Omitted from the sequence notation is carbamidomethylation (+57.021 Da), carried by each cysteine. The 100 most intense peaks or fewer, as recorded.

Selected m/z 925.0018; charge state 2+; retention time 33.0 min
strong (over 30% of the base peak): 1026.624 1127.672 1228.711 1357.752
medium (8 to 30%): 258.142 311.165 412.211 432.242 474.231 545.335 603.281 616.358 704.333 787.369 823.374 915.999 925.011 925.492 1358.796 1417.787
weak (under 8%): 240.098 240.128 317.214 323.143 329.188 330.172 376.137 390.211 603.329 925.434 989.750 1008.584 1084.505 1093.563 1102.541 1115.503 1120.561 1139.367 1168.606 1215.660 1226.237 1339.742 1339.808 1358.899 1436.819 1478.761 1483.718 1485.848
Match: VGTAYETTPLSIAIDIGK 99%
Modifications: none
Mass error: +0.5 ppm
Intensity explained: 60%
Cleavages seen: 11 of 17
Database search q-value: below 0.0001
Order not fixed by the main ion series: V1-T3, P9-S11, I16-K18
Peak annotations: 258.142 b3, 311.165 b4-H2O, 317.214 y3, 329.188 b4, 432.242 y4, 474.231 b5-H2O, 545.335 y5, 603.281 b6-H2O, 616.358 y6, 704.333 b7-H2O, 823.374 b8, 915.999 p-H2O++, 1026.624 y10, 1102.541 b11-H2O, 1120.561 b11, 1127.672 y11, 1228.711 y12, 1339.742 y13-H2O, 1357.752 y13

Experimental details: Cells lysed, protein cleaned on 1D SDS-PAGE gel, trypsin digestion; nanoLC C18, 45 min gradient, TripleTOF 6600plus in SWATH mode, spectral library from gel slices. Sample details: organism: Schwanniomyces etchellsii; strain: CECT 11406; material: yeast cells. Enzyme used for proteolysis: trypsin. The instrument in this experiment was TripleTOF 6600+.